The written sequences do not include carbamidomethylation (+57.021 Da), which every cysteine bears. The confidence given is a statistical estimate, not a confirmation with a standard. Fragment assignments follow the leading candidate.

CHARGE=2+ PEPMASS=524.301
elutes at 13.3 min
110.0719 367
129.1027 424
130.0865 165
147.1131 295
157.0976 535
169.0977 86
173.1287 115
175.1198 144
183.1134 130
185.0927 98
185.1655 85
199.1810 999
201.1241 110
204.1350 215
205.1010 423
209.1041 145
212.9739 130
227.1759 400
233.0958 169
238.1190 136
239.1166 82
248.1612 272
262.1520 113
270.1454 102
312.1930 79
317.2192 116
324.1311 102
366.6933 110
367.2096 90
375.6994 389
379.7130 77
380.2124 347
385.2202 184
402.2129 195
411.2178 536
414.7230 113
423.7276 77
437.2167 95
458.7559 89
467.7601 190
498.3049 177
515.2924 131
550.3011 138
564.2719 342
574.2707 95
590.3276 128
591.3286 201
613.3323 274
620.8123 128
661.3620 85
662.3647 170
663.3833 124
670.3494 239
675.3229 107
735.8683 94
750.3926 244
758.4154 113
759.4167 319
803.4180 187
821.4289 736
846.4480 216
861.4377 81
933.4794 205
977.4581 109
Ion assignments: 147.1131: y(1), 248.1612: y(2), 385.2202: y(3), 498.3049: y(4), 613.3323: y(5), 750.3926: y(6), 375.6994: y(6)^2+, 821.4289: y(7), 411.2178: y(7)^2+, 467.7601: y(8)^2+, 227.1759: b(2), 550.3011: b(5), 663.3833: b(6), 129.1027: y(1)-H2O, 130.0865: y(1)-NH3, 367.2096: y(3)-H2O, 366.6933: y(6)-H2O^2+, 803.4180: y(7)-H2O, 402.2129: y(7)-H2O^2+, 458.7559: y(8)-H2O^2+, 199.1810: a(2), 515.2924: precursor-H2O^2+, 209.1041: int AH, 239.1166: int HT, 324.1311: int AHD, 437.2167: int IAHD, 110.0719: immonium H
Match: LIAHDIHTK 99%
Mods: none
Chemical formula: C47H78N14O13
Explained intensity: 54%
Backbone bonds with an ion: 8 of 8
From protein: N-acetyltaurine hydrolase (pter, Q0P3Z2)
Protein's organism: Danio rerio
Precursor neutral mass: 1046.587 Da

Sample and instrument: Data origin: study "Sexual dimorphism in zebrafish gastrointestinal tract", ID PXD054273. The sample under study is from Danio rerio. Experimental condition: material: gastrointestinal tract. Peptides were generated by digestion with trypsin. For these measurements the instrument was Q Exactive HF and fragmentation was done by HCD.